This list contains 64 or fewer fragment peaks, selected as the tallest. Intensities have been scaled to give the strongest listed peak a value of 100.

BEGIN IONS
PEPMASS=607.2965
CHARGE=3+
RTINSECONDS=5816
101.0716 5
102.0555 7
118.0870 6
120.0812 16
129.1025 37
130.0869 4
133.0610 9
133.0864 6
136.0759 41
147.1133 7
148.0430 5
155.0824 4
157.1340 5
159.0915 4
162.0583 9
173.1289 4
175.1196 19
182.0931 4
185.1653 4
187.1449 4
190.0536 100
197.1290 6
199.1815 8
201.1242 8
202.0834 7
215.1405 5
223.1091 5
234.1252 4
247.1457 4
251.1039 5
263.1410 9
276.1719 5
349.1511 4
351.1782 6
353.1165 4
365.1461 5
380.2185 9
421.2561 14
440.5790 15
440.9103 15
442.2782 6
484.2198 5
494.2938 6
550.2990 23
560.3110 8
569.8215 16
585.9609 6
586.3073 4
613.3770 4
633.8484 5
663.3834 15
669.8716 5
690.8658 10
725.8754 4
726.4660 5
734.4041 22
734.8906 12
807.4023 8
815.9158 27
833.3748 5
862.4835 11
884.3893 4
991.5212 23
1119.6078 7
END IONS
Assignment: [Acetyl]-M[Oxidation]YSNFKEQAIEFVR
Certainty: firm, 99%
Mods: acetylation on the N-terminus and oxidation on M1
Calculated monoisotopic mass: 1818.8611 Da
Precursor error: +3.6 ppm
Bonds covered: 11 of 13
Neutral mass: 1818.868 Da
Order taken from the database: Q8-A9, F12-V13
Labelled peaks: y1 = 175.1196 | y3 = 421.2561 | y4 = 550.2990 | y5 = 663.3834 | y7 = 862.4835 | y8 = 991.5212 | y9 = 1119.6078 | y9++ = 560.3110 | y10++ = 633.8484 | y11++ = 690.8658 | y13++ = 815.9158 | b1 = 190.0536 | b2 = 353.1165 | y12-NH3++ = 725.8754 | y13-NH3++ = 807.4023 | a1 = 162.0583 | parent-CH4SO+++ = 585.9609 | int. SN = 202.0834 | int. YS-CO = 223.1091 | int. FV = 247.1457 | int. YS = 251.1039 | int. FK = 276.1719 | int. SNF = 349.1511 | int. YSN = 365.1461 | immonium Q = 101.0716 | immonium E = 102.0555 | immonium F = 120.0812 | immonium Y = 136.0759

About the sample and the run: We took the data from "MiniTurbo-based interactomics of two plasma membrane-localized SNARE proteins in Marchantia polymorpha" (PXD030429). Biological source: Marchantia polymorpha. The protease used was trypsin. MS/MS on Q Exactive, fragmentation by HCD.